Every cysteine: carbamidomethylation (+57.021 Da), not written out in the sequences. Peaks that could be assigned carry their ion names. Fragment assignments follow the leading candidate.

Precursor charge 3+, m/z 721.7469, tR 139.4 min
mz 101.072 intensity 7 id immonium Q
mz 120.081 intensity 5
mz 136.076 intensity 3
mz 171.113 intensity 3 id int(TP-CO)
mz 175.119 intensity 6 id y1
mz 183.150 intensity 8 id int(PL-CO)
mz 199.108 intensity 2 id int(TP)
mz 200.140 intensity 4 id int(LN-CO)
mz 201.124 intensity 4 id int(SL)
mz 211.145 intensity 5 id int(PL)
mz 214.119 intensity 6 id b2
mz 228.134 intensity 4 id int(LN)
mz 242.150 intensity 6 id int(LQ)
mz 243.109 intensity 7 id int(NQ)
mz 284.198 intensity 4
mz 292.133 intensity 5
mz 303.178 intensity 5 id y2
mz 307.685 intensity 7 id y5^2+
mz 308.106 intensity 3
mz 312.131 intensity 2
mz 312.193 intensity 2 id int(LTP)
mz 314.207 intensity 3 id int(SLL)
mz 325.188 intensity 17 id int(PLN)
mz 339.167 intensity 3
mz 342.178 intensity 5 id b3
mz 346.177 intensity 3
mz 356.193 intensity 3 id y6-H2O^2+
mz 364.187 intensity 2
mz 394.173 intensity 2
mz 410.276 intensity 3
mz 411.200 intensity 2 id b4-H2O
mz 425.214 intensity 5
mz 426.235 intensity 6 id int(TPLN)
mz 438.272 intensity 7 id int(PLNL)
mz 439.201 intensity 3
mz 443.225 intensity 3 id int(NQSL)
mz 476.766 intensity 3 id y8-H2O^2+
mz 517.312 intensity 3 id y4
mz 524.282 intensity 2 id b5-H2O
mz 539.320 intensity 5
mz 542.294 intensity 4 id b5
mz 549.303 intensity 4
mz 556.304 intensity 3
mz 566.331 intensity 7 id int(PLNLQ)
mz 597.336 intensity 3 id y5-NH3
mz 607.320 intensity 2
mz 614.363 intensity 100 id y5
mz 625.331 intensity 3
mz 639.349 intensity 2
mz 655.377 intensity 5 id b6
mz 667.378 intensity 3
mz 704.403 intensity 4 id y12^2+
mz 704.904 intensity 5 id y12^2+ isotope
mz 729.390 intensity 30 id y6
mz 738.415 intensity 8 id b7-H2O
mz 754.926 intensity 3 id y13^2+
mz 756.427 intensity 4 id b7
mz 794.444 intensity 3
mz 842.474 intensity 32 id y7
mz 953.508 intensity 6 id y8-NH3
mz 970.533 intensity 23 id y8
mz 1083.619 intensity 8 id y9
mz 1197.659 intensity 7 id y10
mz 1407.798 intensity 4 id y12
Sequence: VNQSLLTPLNLQIDPTIQR (99%)
Mods: none | Calculated monoisotopic mass: 2162.2059 Da | Error: +6.0 ppm | Intensity explained: 85% | Source protein: Keratin, type II cytoskeletal 6A (KRT6A, P02538) | Location: 140-158 | Neutral mass: 2162.219 Da

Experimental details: Source species: Homo sapiens. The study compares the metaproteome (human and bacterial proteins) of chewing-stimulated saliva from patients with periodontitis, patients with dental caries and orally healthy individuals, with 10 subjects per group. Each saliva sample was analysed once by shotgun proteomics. The sample: material: stimulated saliva; extract: LysC and trypsin digest; method: nano-LC C18 reversed phase, Q Exactive HF, top12 DDA HCD. Fragmented by HCD.